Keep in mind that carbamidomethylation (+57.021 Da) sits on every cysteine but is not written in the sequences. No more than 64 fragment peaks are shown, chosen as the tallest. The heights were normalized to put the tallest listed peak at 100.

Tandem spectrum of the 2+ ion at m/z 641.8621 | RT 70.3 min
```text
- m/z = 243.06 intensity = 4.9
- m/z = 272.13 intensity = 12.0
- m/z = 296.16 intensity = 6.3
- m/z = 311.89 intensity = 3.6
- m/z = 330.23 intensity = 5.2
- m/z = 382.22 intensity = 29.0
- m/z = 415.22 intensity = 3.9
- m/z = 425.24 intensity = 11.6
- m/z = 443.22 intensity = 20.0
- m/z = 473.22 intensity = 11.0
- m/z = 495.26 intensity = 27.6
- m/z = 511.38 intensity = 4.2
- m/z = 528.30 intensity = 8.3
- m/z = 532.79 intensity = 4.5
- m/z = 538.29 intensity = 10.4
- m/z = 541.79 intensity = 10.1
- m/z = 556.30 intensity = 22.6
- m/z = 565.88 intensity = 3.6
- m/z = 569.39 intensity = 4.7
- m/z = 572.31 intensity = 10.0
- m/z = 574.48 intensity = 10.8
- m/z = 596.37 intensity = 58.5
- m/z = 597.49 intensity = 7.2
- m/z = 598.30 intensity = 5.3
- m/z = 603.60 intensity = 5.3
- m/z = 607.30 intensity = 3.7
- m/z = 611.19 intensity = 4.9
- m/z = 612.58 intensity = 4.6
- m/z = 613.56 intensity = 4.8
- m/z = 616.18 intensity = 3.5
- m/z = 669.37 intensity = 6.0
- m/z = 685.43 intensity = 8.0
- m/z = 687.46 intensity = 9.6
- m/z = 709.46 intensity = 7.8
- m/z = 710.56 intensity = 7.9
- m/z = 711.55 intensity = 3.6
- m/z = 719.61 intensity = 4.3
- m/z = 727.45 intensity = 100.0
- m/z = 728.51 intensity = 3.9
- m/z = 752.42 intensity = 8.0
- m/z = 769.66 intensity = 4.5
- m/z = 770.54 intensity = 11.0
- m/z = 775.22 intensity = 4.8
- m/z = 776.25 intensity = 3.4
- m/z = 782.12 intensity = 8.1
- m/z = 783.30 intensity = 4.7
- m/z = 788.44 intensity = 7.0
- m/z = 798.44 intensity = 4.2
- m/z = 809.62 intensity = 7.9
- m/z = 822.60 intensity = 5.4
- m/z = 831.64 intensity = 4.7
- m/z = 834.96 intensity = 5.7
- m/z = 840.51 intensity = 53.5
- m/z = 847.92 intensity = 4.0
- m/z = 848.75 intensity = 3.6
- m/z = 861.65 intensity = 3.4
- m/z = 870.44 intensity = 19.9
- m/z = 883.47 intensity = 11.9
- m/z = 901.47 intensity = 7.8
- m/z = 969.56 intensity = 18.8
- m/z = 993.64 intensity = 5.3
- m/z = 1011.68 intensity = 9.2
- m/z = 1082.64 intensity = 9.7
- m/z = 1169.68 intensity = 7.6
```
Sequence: no peptide assigned

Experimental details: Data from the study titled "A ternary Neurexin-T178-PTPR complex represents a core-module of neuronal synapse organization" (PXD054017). Species in the dataset: Mus musculus and Rattus norvegicus. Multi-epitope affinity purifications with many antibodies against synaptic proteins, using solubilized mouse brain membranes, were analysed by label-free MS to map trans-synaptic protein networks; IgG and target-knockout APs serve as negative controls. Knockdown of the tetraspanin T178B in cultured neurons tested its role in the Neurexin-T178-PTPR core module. Peptides were produced with trypsin as the protease. The method of fragmentation was CID. Fragment m/z values are accurate only to about 0.5.